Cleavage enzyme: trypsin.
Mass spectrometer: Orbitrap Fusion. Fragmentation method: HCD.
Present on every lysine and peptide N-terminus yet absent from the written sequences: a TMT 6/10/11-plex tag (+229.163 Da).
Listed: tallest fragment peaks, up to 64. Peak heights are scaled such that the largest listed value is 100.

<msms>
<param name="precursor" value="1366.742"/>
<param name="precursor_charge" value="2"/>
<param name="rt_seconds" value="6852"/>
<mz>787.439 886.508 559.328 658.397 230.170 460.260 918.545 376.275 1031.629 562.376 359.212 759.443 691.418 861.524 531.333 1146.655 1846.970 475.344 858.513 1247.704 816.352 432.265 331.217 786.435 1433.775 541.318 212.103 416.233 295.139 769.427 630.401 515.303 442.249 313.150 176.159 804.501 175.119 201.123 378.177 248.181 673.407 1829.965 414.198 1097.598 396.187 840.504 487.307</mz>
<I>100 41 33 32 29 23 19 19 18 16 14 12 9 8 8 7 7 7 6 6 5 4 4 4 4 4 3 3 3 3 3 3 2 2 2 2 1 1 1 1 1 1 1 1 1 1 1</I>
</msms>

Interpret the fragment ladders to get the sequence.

For precursor m/z 1366.742 and charge 2+: neutral mass 2731.469 Da.

y series read C-terminus first; origin at water plus a proton (19.018):
y1 376.275: +357.257 = K(+229.16)
y2 475.344: +99.069 = V
y3 562.376: +87.032 = S
y4 691.418: +129.042 = E
y5 804.501: +113.083 = L/I
y6 861.524: +57.023 = G
y7 918.545: +57.021 = G
y8 1031.629: +113.084 = L/I
y9 1146.655: +115.026 = D
y10 1247.704: +101.049 = T
y11 1433.775: +186.071 = W
y? 1846.970: +413.195 = residues left unassigned
Remainder from the last y ion to MH+: 885.51 = residues left unassigned

b series, reading in from the N-terminus, initial value a proton (1.007):
b1 359.212: +358.205 = E with the terminal +229.16
b2 460.260: +101.048 = T
b3 559.328: +99.068 = V
b4 658.397: +99.069 = V
b5 787.439: +129.042 = E
b6 886.508: +99.069 = V
b8 1097.598: +211.090 = a gap that may be N + P (this step gives no order)

b 1097.598 plus y 1433.775 differs from the neutral mass plus two protons by 202.11 = perhaps T + T

So far the sequence reads ETVVEV[211.090 Da][202.11 Da]WTDLGGLESVK, with masses in place of the unread parts. I and L are not distinguished.

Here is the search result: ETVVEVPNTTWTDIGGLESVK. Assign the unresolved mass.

- PN: calculated 211.096, observed 211.090
- TT: calculated 202.095, observed 202.11
Peptide mass: 2731.469 Da (calculated).

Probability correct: 99%
Identified fragments:
* 201.12 = internal-TV
* 212.10 = internal-PN
* 230.17 = cleaved tag
* 295.14 = internal-PNT-H2O
* 313.15 = internal-PNT
* 331.22 = a_1
* 359.21 = b_1
* 376.28 = y_1
* 414.20 = internal-PNTT
* 432.27 = a_2
* 442.25 = b_2-H2O
* 460.26 = b_2
* 475.34 = y_2
* 531.33 = a_3
* 541.32 = b_3-H2O
* 559.33 = b_3
* 562.38 = y_3
* 630.40 = a_4
* 658.40 = b_4
* 673.41 = y_4-H2O
* 691.42 = y_4
* 759.44 = a_5
* 769.43 = b_5-H2O
* 787.44 = b_5
* 804.50 = y_5
* 858.51 = a_6
* 861.52 = y_6
* 886.51 = b_6
* 918.55 = y_7
* 1031.63 = y_8
* 1097.60 = b_8
* 1146.66 = y_9
* 1247.70 = y_10
* 1433.78 = y_11
* 1846.97 = y_15